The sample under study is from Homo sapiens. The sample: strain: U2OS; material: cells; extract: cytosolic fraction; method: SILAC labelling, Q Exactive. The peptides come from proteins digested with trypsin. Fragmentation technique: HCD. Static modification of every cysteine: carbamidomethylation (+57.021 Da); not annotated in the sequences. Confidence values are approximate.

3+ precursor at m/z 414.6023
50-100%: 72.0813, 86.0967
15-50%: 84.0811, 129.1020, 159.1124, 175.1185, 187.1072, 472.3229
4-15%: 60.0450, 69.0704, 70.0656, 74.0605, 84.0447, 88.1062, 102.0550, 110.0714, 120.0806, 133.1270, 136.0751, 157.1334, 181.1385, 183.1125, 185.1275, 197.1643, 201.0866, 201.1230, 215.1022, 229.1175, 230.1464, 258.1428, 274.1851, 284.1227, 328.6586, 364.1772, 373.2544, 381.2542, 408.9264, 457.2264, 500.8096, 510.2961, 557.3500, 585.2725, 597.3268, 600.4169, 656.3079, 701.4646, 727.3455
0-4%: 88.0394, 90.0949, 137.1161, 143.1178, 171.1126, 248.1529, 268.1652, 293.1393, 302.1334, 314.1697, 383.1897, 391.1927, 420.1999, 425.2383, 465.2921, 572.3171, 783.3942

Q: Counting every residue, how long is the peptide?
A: It contains 11 residues.

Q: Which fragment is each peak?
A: y1 175.1185; y2 274.1851; y3 373.2544; y4 472.3229; y5 600.4169; y6 701.4646; y8++ 465.2921; y9++ 500.8096; y10++ 557.3500; b4-NH3 425.2383; precursor-NH3+++ 408.9264; LA-CO internal 157.1334; VT-H2O internal 183.1125; LA internal 185.1275; AE internal 201.0866; VT internal 201.1230; LAE internal 314.1697; imm(V) 72.0813; imm(T) 74.0605; imm(E-H2O) 84.0447; imm(K-NH3) 84.0811; imm(L/I) 86.0967; imm(E) 102.0550

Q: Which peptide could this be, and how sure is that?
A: KLAEVTKVVVR
Match confidence: 99%
Probable second peptide in the scan: IDVSVAAGHTDR, charge 3, m/z 414.21; its peaks: b2 229.1175; y3 391.1927; y5 585.2725; y6 656.3079; y7 727.3455